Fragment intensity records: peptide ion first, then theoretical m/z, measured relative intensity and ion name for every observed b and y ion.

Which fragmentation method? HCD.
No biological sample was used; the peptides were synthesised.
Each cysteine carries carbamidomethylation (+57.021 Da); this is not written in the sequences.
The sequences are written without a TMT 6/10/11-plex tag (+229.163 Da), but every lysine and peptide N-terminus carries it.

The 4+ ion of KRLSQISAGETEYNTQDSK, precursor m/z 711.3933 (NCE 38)
232.158   3.0 "y2^2"
353.700   2.0 "y4^2"
372.268   2.0 "b2^2"
376.276   35.0 "y1"
404.224   2.0 "y5^2"
424.612   2.0 "b7^3"
448.291   2.0 "b8^3"
463.308   89.0 "y2"
467.298   7.0 "b9^3"
472.326   1.0 "b4^2"
510.312   16.0 "b10^3"
536.356   7.0 "b5^2"
543.994   11.0 "b11^3"
578.335   97.0 "y3"
587.009   12.0 "b12^3"
592.898   8.0 "b6^2"
636.414   12.0 "b7^2"
641.363   2.0 "b13^3"
671.932   13.0 "b8^2"
679.377   2.0 "b14^3"
700.443   17.0 "b9^2"
706.393   33.0 "y4"
713.060   2.0 "b15^3"
764.964   57.0 "b10^2"
807.441   21.0 "y5"
815.488   29.0 "b11^2"
880.009   100.0 "b12^2"
886.431   2.0 "y14^2"
921.484   7.0 "y6"
961.541   14.0 "b13^2"
1018.562   16.0 "b14^2"
1084.547   1.0 "y7"

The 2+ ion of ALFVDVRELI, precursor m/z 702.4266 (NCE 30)
245.186   2.0 "y2"
301.207   8.0 "b1"
414.291   7.0 "b2"
515.816   5.0 "b7^2"
561.360   5.0 "b3"
580.337   6.0 "b8^2"
629.398   100.0 "y5"
636.879   7.0 "b9^2"
660.428   4.0 "b4"
744.425   2.0 "y6"
775.455   82.0 "b5"
843.493   2.0 "y7"
874.524   3.0 "b6"
990.562   5.0 "y8"
1103.646   3.0 "y9"

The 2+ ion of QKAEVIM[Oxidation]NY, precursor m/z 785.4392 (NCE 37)
182.081   3.0 "y1"
296.124   4.0 "y2"
358.229   8.0 "b1"
443.159   3.0 "y3"
458.287   100.0 "b4^2"
507.821   68.0 "b5^2"
564.363   44.0 "b6^2"
637.881   6.0 "b7^2"
694.902   3.0 "b8^2"
715.487   7.0 "b2"
786.524   6.0 "b3"
915.566   37.0 "b4"
1014.635   24.0 "b5"
1127.719   10.0 "b6"

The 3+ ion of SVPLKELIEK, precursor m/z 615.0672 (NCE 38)
317.202   63.6 "b1"
376.276   45.5 "y1"
416.271   72.7 "b2"
492.336   18.2 "b5^2"
505.318   36.4 "y2"
556.858   54.5 "b6^2"
613.400   54.5 "b7^2"
618.402   27.3 "y3"
669.942   18.2 "b8^2"
714.466   100.0 "y8^2"
731.486   18.2 "y4"
734.463   18.2 "b9^2"
764.000   18.2 "y9^2"
860.529   18.2 "y5"

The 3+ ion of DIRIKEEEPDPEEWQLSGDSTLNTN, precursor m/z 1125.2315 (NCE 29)
133.061   3.0 "y1"
234.108   7.0 "y2"
345.197   16.0 "b1"
348.151   3.0 "y3"
542.866   1.0 "b5^2"
607.387   4.0 "b6^2"
671.908   5.0 "b7^2"
736.430   11.0 "b8^2"
842.470   100.0 "b10^2"
955.517   6.0 "b12^2"
1020.039   11.0 "b13^2"
1113.078   5.0 "b14^2"
1177.107   11.0 "b15^2"
1233.650   5.0 "b16^2"
1277.166   2.0 "b17^2"
1363.190   4.0 "b19^2"
1406.706   1.0 "b20^2"
1457.229   1.0 "b21^2"
1471.852   1.0 "b8"
1683.932   4.0 "b10"
1690.755   1.0 "y15"

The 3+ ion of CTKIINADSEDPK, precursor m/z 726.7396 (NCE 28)
376.276   6.0 "y1"
390.201   3.0 "b1"
424.757   10.0 "b3^2"
473.328   100.0 "y2"
481.299   18.0 "b4^2"
491.249   2.0 "b2"
537.841   12.0 "b5^2"
588.355   4.0 "y3"
594.862   15.0 "b6^2"
630.381   6.0 "b7^2"
687.894   26.0 "b8^2"
717.398   3.0 "y4"
731.410   4.0 "b9^2"
795.932   5.0 "b10^2"
804.430   11.0 "y5"
848.506   2.0 "b3"
853.445   49.0 "b11^2"
895.009   1.0 "y12^2"
961.591   3.0 "b4"
990.494   3.0 "y7"
1074.675   2.0 "b5"
1104.537   5.0 "y8"
1188.718   2.0 "b6"
1217.621   4.0 "y9"
1330.705   1.0 "y10"
1374.781   2.0 "b8"
1705.883   4.0 "b11"

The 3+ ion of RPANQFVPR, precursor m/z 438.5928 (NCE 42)
136.589   2.0 "y2^2"
175.119   89.0 "y1"
186.124   3.0 "y3^2"
193.639   10.0 "b1^2"
272.172   95.0 "y2"
277.684   3.0 "b3^2"
334.706   27.0 "b4^2"
371.240   41.0 "y3"
386.271   7.0 "b1"
398.735   100.0 "b5^2"
464.754   4.0 "y8^2"
472.269   34.0 "b6^2"
518.309   42.0 "y4"
521.803   5.0 "b7^2"
554.361   8.0 "b3"
646.367   15.0 "y5"
668.404   11.0 "b4"
760.410   14.0 "y6"
796.463   18.0 "b5"
831.447   9.0 "y7"
928.500   31.0 "y8"
943.531   7.0 "b6"